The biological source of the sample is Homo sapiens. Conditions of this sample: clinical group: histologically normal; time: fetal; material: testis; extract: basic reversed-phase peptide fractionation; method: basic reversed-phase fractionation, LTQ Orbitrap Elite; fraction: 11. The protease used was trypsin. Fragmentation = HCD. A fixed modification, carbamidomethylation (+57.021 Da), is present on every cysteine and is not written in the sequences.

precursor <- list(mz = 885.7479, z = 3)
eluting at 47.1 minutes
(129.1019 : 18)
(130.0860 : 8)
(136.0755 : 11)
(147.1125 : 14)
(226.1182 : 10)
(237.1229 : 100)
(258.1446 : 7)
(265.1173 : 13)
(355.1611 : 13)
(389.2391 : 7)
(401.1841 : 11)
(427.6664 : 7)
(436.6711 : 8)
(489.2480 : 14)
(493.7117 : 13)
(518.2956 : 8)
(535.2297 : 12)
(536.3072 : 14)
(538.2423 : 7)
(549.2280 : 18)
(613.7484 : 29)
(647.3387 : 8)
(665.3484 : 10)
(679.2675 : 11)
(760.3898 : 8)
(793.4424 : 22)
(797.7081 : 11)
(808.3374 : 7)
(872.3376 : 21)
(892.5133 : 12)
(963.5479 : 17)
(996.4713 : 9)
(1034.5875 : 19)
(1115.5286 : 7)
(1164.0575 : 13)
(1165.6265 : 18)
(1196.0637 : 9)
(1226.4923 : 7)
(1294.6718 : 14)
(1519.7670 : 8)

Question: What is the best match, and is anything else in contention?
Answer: TYPGVM[+15.9949]HSSCPQEMAAVKEFLEK
Certainty: high, 99%

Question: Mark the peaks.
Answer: y1-H2O at 129.10; y1-NH3 at 130.09; immonium Y at 136.08; y1 at 147.11; internal PQ at 226.12; a2 at 237.12; y2-H2O at 258.14; b2 at 265.12; internal PQE at 355.16; y3 at 389.24; b4-H2O at 401.18; y4-H2O at 518.30; y4 at 536.31; internal PGVM[+15.9949]H at 538.24; y5-H2O at 647.34; y5 at 665.35; y13++ at 760.39; y6 at 793.44; y21+++ at 797.71; y7 at 892.51; y8 at 963.55; y9 at 1034.59; y21-CH4SO++ at 1164.06; y10 at 1165.63; y21++ at 1196.06; y11 at 1294.67; y13 at 1519.77